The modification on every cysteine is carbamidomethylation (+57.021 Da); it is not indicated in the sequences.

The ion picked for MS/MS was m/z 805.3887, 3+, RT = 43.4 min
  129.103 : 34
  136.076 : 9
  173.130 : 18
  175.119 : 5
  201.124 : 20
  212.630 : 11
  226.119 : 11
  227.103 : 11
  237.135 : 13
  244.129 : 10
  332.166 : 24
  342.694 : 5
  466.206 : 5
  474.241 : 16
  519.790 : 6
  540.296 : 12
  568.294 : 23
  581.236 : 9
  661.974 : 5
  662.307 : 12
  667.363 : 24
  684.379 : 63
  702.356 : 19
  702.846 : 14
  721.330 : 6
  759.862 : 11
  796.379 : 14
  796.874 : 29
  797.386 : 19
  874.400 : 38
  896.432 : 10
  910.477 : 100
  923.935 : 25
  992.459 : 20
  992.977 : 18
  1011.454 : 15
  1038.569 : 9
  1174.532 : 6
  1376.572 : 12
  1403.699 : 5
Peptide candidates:
#1 SLMVHVGGDN[Deamidated]YSDKPEPLGGGGAR [confident]
Elemental formula: C102H160N30O36S
Mass error: +4.6 ppm
Observed mass: 2413.144 Da
Explained peaks:
  129.103 : 34 ?
  136.076 : 9 Y immonium
  173.130 : 18 a2
  175.119 : 5 y1
  201.124 : 20 b2
  212.630 : 11 ?
  226.119 : 11 ?
  227.103 : 11 int. PE
  237.135 : 13 int. VH
  244.129 : 10 int. DK
  332.166 : 24 b3
  342.694 : 5 y8(2+)
  466.206 : 5 ?
  474.241 : 16 y6
  519.790 : 6 y11(2+)
  540.296 : 12 a5
  568.294 : 23 b5
  581.236 : 9 ?
  661.974 : 5 ?
  662.307 : 12 ?
  667.363 : 24 b6
  684.379 : 63 y8
  702.356 : 19 y14(2+)
  702.846 : 14 ?
  721.330 : 6 ?
  759.862 : 11 y15(2+)
  796.379 : 14 ?
  796.874 : 29 ?
  797.386 : 19 ?
  874.400 : 38 y18(2+)
  896.432 : 10 b9
  910.477 : 100 y10
  923.935 : 25 y19(2+)
  992.459 : 20 y20(2+)
  992.977 : 18 ?
  1011.454 : 15 b10
  1038.569 : 9 y11
  1174.532 : 6 b11
  1376.572 : 12 b13
  1403.699 : 5 y14

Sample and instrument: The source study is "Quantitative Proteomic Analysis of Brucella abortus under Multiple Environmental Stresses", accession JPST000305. The sample under study is from Brucella abortus. Sample conditions: strain: 104-M; material: cells. Digestion: trypsin. Acquisition was done on Q Exactive.